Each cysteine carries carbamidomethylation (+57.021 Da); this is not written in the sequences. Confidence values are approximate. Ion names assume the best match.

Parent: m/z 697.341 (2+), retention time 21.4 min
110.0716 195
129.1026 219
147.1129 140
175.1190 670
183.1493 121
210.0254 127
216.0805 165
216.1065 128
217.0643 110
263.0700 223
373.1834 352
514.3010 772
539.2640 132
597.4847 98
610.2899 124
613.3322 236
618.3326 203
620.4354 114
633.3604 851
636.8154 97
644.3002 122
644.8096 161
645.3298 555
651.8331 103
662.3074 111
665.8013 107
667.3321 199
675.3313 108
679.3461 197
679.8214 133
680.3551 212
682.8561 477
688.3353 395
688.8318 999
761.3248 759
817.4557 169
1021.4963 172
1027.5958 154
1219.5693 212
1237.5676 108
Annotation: [(688.8318, "precursor-NH3^2+"), (633.3604, "y5"), (761.3248, "b6"), (175.1190, "y1"), (688.3353, "precursor-H2O^2+"), (373.1834, "b3"), (1219.5693, "b10"), (110.0716, "imm(H)"), (1021.4963, "y8"), (610.2899, "b10^2+"), (1237.5676, "y10")]
Top hit: RTDLCDHALHR
Estimated confidence: 0.90
Alternative assignments: n/a
Mods: only the fixed ones
Formula: C56H92N22O18S
Bonds covered: 4 of 10
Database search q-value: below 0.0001
Order not fixed by the main ion series: T2-D3, L4-D6, H7-H10

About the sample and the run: The sample comes from Mus musculus. Recorded for this sample: strain: C57BL/6; material: jejunum enterocytes. The enzyme used for digestion was trypsin. Method used for fragmentation: HCD.